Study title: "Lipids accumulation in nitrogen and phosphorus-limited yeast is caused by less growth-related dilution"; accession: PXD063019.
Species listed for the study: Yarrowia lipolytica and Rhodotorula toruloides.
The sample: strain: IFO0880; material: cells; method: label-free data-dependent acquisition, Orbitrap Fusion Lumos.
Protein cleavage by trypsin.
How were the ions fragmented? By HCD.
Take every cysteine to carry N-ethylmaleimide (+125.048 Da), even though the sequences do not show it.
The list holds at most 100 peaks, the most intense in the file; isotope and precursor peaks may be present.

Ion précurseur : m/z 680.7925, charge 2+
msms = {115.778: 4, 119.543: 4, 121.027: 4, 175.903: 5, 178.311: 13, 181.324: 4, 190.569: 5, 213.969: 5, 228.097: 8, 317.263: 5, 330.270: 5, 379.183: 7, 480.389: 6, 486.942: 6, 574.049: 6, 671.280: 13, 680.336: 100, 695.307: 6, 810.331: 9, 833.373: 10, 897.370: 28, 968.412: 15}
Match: ASSFASN[+0.9840]GTSAGM[+15.9949]R
Probability correct: 90%
Mods: deamidation on N7 and oxidation on M13
Error: -1.5 ppm
Intensity explained: 31%
Bond coverage: 5 of 13
Precursor neutral mass: 1359.570 Da
Stretches of unproven order: A1-F4, G8-A11, G12-R14
Interpreted peaks: 228.097 b3-H2O; 379.183 y3; 695.307 y7; 810.331 y8; 833.373 y9-CH4SO; 897.370 y9; 968.412 y10